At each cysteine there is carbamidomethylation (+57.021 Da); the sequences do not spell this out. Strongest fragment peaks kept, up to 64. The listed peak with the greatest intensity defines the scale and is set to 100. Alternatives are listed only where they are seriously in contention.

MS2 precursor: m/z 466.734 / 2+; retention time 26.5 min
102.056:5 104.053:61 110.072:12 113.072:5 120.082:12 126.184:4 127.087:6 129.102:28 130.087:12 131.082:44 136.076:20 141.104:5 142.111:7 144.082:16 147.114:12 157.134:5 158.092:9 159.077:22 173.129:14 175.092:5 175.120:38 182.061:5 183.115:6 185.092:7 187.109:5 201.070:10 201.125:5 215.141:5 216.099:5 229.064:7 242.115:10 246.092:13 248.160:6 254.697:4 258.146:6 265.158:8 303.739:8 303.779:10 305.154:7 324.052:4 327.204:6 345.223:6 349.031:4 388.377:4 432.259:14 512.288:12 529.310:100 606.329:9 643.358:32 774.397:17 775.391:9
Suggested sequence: SAMNPSGIR, 99%
Modifications: none; Elemental formula: C37H65N13O13S; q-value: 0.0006; Neutral mass: 931.453 Da
Annotation: 104.05 = immonium M, 131.08 = a2, 158.09 = y1-NH3, 159.08 = b2, 175.12 = y1, 185.09 = internal-PS, 242.12 = internal-PSG, 246.09 = internal-MN, 258.15 = internal-SGI, 265.16 = y5(2+), 345.22 = y3, 432.26 = y4, 512.29 = y5-NH3, 529.31 = y5, 643.36 = y6, 774.40 = y7

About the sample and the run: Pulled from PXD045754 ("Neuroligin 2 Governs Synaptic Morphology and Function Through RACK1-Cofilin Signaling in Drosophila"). organism=Drosophila melanogaster. The study asks how Drosophila Neuroligin 2 (DNlg2) controls F-actin assembly at the neuromuscular junction. Mass spectrometry was used to find DNlg2-interacting proteins. One experiment used GFP-Trap pull-down of EGFP-tagged DNlg2 against a GFP-only control. The other used GST pull-downs of the extracellular and intracellular DNlg2 fragments incubated with adult fly head lysate. Sample conditions: extract: affinity pull-down. The proteins underwent trypsin digestion. Instrument: Q Exactive, HCD.